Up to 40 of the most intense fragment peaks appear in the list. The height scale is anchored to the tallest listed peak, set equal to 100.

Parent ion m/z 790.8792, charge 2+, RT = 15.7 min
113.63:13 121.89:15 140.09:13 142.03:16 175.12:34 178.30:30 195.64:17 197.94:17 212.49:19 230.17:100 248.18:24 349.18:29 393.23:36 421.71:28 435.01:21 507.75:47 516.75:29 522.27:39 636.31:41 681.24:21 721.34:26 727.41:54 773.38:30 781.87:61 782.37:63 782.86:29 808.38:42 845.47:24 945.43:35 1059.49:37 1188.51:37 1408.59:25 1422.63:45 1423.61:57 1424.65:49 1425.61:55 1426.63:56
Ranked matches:
1. [TMT6plex]-YENHSATAESSR (confidence 0.99)
Modifications: a TMT 6/10/11-plex tag on the N-terminus
Formula: C62[13C]4H102N19[15N]O25
Calculated monoisotopic mass: 1579.7430 Da
Mass error: +0.6 ppm
Explained intensity: 52%
Bonds covered: 8 of 11
Measured neutral mass: 1579.744 Da
Order not fixed by the main ion series: A6-T7, A8-E9
Labelled peaks: 230.17: intact tag, 782.37: p-NH3(2+), 781.87: p-H2O(2+), 507.75: b7-H2O(2+), 808.38: y8, 636.31: b3, 522.27: b2, 1188.51: y11, 1059.49: y10, 393.23: b1, 945.43: y9, 175.12: y1, 773.38: b4, 349.18: y3, 516.75: b7(2+), 721.34: y7

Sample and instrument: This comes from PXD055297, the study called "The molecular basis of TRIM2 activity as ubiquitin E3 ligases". Species listed for the study: Homo sapiens and Mus musculus. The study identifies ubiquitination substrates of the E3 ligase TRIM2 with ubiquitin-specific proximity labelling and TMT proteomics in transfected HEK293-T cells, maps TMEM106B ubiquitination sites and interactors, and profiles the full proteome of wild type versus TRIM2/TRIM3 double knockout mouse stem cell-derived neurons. Experimental condition: method: TMT isobaric labelling, high pH reversed-phase fractionation, nanoLC-MS/MS DDA; fraction: fraction 3. Enzyme used for proteolysis: trypsin. MS/MS fragmentation: HCD.